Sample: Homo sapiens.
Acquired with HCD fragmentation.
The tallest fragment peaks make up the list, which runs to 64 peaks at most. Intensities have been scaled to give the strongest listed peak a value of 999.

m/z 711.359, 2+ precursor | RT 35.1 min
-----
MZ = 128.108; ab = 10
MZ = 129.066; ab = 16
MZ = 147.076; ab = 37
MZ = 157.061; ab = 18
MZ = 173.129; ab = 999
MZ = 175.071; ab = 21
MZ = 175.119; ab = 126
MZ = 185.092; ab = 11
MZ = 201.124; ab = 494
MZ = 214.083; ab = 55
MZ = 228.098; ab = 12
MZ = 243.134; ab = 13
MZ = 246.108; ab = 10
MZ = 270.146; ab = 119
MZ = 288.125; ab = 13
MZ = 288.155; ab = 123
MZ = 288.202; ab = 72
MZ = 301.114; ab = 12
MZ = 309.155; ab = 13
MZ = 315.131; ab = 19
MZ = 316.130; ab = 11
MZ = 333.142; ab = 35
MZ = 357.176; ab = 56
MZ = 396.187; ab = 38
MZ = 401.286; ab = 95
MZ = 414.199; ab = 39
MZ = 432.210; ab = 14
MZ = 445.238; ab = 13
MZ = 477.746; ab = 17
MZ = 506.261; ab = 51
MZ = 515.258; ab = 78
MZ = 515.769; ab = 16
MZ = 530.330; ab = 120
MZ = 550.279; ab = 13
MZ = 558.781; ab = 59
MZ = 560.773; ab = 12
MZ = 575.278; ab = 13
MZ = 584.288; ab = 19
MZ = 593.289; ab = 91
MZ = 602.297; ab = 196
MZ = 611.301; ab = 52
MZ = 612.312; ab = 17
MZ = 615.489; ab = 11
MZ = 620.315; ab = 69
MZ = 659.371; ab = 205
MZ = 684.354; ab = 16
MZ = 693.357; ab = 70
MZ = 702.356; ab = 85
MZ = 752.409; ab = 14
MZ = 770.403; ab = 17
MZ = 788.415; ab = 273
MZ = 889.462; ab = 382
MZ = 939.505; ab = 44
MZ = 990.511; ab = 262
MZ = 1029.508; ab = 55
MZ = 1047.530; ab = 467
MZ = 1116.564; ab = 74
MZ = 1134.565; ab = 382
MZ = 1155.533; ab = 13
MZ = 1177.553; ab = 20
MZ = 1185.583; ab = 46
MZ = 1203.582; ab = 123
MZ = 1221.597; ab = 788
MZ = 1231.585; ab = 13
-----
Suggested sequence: SLSSGTTEEELLR
Confidence: confident
Calculated mass: 1420.7046 Da; Explained intensity: 85%; From protein: THAP domain-containing protein 11 (THAP11, Q96EK4); Protein positions: 247-259; Measured neutral mass: 1420.703 Da; Order not shown by the fragments: S1-L2
Assigned peaks:
175.12  y1
288.20  y2
401.29  y3
530.33  y4
659.37  y5
788.42  y6
889.46  y7
445.24  y7^2
990.51  y8
1047.53  y9
1134.57  y10
1221.60  y11
611.30  y11^2
201.12  b2
288.16  b3
432.21  b5
770.40  y6-18
558.78  y10-18^2
1203.58  y11-18
602.30  y11-18^2
270.15  b3-18
357.18  b4-18
414.20  b5-18
173.13  a2
702.36  prec-18^2
147.08  internal SS-28
157.06  internal SS-18
175.07  internal SS
228.10  internal SGT-18
243.13  internal EL
246.11  internal SGT
333.14  internal SSGT